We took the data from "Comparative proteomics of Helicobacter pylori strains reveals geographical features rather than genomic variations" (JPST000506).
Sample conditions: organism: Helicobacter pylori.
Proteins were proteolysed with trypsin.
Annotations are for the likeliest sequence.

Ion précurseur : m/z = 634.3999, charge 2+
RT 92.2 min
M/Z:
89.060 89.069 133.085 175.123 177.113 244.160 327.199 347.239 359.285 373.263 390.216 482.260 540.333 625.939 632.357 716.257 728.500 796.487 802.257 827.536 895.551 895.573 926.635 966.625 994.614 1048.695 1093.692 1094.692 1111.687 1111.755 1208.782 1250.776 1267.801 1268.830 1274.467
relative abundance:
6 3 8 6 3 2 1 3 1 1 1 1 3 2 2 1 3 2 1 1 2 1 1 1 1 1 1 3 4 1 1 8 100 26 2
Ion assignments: y1 +R = 175.123, y3 +VV = 373.263, y7 = 827.536, y8 +V = 926.635, y10 +GQ = 1111.687, b5 = 540.333, b7 +K(+57.02)A = 796.487, b8 +V = 895.551, b9 +V = 994.614, b10 +V = 1093.692, y10-NH3 = 1094.692, a9 = 966.625, parent = 1267.801
Putative peptide: RGQVVK(+57.02)AVVVR
Certainty: 0.40
Precursor neutral mass: 1266.785 Da